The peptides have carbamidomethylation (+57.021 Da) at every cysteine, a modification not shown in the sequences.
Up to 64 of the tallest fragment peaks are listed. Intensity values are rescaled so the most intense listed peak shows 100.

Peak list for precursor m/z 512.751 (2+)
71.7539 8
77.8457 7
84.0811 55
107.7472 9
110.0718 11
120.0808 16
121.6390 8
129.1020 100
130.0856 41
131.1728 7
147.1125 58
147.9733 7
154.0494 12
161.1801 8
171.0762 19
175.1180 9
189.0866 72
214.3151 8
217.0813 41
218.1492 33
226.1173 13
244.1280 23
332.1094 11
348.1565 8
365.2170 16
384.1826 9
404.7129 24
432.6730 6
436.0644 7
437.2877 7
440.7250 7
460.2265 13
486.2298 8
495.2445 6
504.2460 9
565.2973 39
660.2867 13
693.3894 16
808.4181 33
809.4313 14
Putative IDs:
#1 SEDKAEFAK	0.99
PTMs: none
Theoretical neutral mass: 1023.4873 Da
Matched intensity: 75%
Measured neutral mass: 1023.487 Da
Fragment assignments: 84.0811 K-NH3 immonium, 120.0808 F immonium, 129.1020 y1-H2O, 130.0856 y1-NH3, 147.1125 y1, 189.0866 a2, 217.0813 b2, 218.1492 y2, 244.1280 internal DK, 332.1094 b3, 348.1565 internal AEF, 365.2170 y3, 404.7129 y7²⁺, 460.2265 y8-H2O²⁺, 565.2973 y5, 660.2867 b6, 693.3894 y6, 808.4181 y7

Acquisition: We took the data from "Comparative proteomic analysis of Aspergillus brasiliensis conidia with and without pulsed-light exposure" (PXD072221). Taxonomy: Aspergillus brasiliensis CBS 101740. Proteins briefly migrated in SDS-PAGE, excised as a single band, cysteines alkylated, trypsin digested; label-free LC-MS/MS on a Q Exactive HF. The sample: strain: CBS 101740; material: conidia; treatment: pulsed light; dose: 1.24 J/cm2. The peptides come from proteins digested with trypsin. Mass spectrometer: Q Exactive HF.